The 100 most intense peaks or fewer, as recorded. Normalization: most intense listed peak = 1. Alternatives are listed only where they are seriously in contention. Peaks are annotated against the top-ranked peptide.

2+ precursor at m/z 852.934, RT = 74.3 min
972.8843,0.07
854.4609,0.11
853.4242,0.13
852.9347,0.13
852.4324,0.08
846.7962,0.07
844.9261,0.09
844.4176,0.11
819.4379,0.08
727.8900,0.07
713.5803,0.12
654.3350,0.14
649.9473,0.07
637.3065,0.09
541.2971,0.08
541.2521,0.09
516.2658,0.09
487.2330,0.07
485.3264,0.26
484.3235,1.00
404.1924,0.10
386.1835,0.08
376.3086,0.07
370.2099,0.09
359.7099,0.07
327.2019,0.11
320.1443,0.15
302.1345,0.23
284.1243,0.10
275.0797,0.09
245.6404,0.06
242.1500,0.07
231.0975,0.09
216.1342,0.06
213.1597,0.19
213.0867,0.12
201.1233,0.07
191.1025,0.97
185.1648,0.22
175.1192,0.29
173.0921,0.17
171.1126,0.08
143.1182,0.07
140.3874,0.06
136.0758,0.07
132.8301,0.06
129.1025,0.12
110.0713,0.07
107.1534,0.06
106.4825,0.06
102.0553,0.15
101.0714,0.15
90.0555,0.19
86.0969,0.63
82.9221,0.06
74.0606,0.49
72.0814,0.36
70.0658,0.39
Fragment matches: y1+ +R at 175.12; y4+ +PVI at 484.32; y7+ +YGD at 819.44; b3+ +QFQ at 404.19; b4+ +H at 541.25; b5+ +L at 654.34; b3-H2O+ at 386.18; b5-NH3+ at 637.31; a1+ at 101.07; prec-NH3++ at 844.42; prec++ at 852.93; VI-CO internal at 185.16; DP internal at 213.09; VI internal at 213.16; P immonium at 70.07; V immonium at 72.08; T immonium at 74.06; L/I immonium at 86.10; H immonium at 110.07; Y immonium at 136.08; y4+ iso1 at 485.33; prec-NH3++ iso1 at 844.93
Top candidate: QFQHLMTYGDPVIR
Conf.: highly likely, 90%
Intensity explained: 55%
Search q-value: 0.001
Protein: 26S proteasome regulatory subunit RPN1 (CNAG_07863, J9W0R4)
Protein's organism: Cryptococcus neoformans
Precursor neutral mass: 1703.853 Da

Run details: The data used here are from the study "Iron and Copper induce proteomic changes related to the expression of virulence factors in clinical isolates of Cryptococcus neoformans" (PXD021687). Source species: Cryptococcus neoformans VNI. Sample conditions: strain: clinical isolate 2807 (VNI); material: cytoplasmic protein extract of yeast cells; medium: minimal medium. The protease used was trypsin. Run on Q Exactive HF.